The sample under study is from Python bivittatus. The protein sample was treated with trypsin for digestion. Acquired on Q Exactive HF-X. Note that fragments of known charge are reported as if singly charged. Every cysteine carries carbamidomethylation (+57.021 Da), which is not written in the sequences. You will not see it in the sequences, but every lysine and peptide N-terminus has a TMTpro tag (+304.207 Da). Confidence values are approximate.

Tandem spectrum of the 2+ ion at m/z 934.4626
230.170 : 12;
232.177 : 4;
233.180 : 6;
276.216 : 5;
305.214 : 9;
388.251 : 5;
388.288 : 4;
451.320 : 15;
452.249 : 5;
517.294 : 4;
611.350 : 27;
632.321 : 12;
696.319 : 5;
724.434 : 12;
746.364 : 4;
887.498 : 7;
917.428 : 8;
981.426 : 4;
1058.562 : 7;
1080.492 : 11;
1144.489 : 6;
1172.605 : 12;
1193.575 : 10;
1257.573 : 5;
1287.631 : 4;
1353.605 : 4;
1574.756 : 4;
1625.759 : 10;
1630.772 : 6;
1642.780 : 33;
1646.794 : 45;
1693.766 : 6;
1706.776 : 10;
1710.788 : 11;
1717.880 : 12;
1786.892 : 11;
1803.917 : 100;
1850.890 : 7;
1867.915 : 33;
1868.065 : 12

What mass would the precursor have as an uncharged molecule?
With 1.00728 as the proton mass, (m/z − 1.00728) × 2 = 1866.911 Da.

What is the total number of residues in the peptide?
Length: 10 residues.

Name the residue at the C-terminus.
Lysine (K).

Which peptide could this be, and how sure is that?
M(ox)EDNGNYICK
Posterior probability: 99%
Not ruled out: n/a

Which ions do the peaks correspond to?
[(451.320, "y1"), (611.350, "y2"), (724.434, "y3"), (887.498, "y4"), (1058.562, "y6"), (1172.605, "y7"), (1287.631, "y8"), (452.249, "b1"), (696.319, "b3"), (981.426, "b6"), (1144.489, "b7"), (1257.573, "b8"), (517.294, "b2-CH4SO"), (632.321, "b3-CH4SO"), (746.364, "b4-CH4SO"), (917.428, "b6-CH4SO"), (1080.492, "b7-CH4SO"), (1193.575, "b8-CH4SO"), (1353.605, "b9-CH4SO"), (1867.915, "p"), (305.214, "tag ion")]

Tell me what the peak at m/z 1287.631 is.
m/z 1287.631 is assigned as y8, that is, the last 8 residues (DNGNYICK), charge 1+.

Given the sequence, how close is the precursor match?
The expected m/z is 934.4623, making the error +0.3 ppm.